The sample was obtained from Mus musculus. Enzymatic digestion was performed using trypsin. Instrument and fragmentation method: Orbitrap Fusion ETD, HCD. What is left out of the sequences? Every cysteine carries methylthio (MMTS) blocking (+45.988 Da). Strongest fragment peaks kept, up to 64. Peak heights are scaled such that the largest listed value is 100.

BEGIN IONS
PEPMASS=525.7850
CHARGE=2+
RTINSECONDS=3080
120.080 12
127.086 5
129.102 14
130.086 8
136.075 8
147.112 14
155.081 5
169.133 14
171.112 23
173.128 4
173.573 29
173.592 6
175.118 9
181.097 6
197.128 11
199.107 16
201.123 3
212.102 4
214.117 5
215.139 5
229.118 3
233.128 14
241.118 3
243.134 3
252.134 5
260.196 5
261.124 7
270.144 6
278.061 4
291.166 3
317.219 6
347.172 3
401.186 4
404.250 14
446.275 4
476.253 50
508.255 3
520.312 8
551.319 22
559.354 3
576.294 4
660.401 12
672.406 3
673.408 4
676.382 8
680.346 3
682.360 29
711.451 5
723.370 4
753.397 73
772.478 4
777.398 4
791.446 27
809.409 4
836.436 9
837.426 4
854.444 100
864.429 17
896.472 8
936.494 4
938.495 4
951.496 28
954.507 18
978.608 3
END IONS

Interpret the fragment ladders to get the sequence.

From precursor m/z 525.7850 and charge 2+, the neutral mass comes to 1049.555 Da.

y ladder (C-terminus first), start = water + proton (19.018):
y1 147.112: +128.094 = K
y2 260.196: +113.084 = L/I
y3 317.219: +57.023 = G
y4 404.250: +87.031 = S
y5 551.319: +147.069 = F
y6 682.360: +131.041 = M
y7 753.397: +71.037 = A
y8 854.444: +101.047 = T
y9 951.496: +97.052 = P
MH+ - last y ion: 99.07 = V

The peptide matched here is VPTAMFSGLK; its mass is calculated as 1049.558 Da. Telling L from I takes more than these masses.

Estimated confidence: 99%
Identified fragments: 147.112 y1; 260.196 y2; 317.219 y3; 404.250 y4; 551.319 y5; 682.360 y6; 753.397 y7; 854.444 y8; 951.496 y9; 476.253 y9(2+); 197.128 b2; 129.102 y1-H2O; 130.086 y1-NH3; 836.436 y8-H2O; 169.133 a2; 171.112 int GL; 181.097 int PT-H2O; 199.107 int PT; 252.134 int PTA-H2O; 270.144 int PTA; 401.186 int PTAM; 120.080 imm(F)